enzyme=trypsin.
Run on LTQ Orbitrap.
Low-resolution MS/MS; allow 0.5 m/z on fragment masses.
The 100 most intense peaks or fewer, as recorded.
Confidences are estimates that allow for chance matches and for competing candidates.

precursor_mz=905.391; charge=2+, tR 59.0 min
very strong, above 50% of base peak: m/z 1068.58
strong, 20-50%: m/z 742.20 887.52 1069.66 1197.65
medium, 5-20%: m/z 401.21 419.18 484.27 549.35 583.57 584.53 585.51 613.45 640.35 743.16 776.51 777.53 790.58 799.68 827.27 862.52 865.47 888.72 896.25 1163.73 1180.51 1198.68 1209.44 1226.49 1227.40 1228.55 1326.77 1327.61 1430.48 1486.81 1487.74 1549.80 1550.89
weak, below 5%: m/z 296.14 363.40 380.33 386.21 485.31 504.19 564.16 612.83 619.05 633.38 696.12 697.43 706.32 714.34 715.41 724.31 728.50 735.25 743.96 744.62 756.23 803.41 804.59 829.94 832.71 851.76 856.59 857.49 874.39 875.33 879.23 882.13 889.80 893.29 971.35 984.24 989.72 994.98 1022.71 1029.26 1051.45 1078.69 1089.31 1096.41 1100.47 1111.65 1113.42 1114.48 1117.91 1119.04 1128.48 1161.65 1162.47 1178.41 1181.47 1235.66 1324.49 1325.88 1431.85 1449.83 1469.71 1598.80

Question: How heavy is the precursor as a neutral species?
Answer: Taking the proton mass 1.00728 off the m/z and then multiplying by 2 gives 1808.767 Da.

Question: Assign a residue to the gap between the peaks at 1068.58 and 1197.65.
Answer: Here the gap is 129.07, a match for glutamate (E) with its residue mass of 129.04.

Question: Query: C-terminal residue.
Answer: K, that is, lysine.

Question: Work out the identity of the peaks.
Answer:
ion	m/z
a2	296.14
y4-NH3	363.40
y4	380.33
b3	484.27
b3 13C	485.31
y6	584.53
y6 13C	585.51
b4	613.45
y7	697.43
a5	714.34
b5-H2O	724.31
b5	742.20
b5 13C	743.16
p-H2O 2+	896.25
y10	1068.58
y10 13C	1069.66
b8-NH3	1096.41
b8	1113.42
y11	1197.65
y11 13C	1198.68
b9-NH3	1209.44
b9	1226.49
b9 13C	1227.40
y12	1326.77
b11	1430.48
y13-NH3	1469.71
y13	1486.81
y13 13C	1487.74

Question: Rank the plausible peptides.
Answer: C[Carbamidomethyl]YC[Carbamidomethyl]EEPNC[Carbamidomethyl]IGFLGGK[Label:13C(6)] (prob. 0.99)

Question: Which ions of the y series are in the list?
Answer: y4, y6, y7, y10, y11, y12 and y13.

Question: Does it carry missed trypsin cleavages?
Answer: None present.